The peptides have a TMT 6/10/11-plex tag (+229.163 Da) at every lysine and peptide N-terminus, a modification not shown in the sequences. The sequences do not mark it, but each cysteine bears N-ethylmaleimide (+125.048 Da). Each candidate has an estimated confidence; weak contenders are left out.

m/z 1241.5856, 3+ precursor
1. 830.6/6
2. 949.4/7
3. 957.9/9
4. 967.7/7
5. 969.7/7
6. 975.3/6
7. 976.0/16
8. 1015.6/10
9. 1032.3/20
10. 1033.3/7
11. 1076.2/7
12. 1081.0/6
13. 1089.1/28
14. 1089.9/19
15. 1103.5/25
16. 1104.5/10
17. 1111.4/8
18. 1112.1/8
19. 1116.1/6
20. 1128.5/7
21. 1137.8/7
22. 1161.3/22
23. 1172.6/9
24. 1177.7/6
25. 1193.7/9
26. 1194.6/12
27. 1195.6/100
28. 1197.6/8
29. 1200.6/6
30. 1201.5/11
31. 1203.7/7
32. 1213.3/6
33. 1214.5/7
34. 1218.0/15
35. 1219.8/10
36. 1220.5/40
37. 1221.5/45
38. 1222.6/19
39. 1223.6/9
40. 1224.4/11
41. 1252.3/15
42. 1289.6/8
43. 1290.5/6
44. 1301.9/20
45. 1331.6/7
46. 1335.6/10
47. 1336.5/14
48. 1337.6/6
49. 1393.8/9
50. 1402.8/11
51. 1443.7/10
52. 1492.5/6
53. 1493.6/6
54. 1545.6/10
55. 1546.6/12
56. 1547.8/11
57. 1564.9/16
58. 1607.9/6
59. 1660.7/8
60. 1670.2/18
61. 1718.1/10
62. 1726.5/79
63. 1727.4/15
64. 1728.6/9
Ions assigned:
m/z 1220.5: y10
m/z 1335.6: y11 +D
m/z 1545.6: y13 +PL
m/z 830.6: y14²⁺ +N
m/z 1201.5: b8
m/z 1607.9: b11 +YEN
m/z 976.0: b13²⁺ +CD
m/z 1194.6: b17²⁺
m/z 1252.3: b18²⁺ +D
m/z 1393.8: b21²⁺ +PGE
m/z 1564.9: b23²⁺ +CN
m/z 1726.5: b26²⁺ +PLI
m/z 1203.7: y10-NH3
m/z 1660.7: b25-H2O²⁺
Likeliest peptide: HLWN(deam)GTFDYENCDINPLDPGECNPLIPR - 0.45 or HLWNGTFDYEN(deam)CDINPLDPGECNPLIPR - 0.15 or HLWNGTFDYENCDIN(deam)PLDPGECNPLIPR - 0.05 or none of these - 0.35
The fragments leave the site open.

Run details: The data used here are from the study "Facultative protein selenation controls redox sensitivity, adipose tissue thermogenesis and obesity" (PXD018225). The sample was obtained from Mus musculus. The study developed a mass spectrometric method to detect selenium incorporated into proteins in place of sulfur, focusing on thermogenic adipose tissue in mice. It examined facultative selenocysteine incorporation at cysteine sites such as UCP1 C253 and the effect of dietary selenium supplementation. Digestion: trypsin. Mass spectrometer LTQ Orbitrap Velos, fragmentation CID. Expect fragment mass errors of up to 0.5 m/z.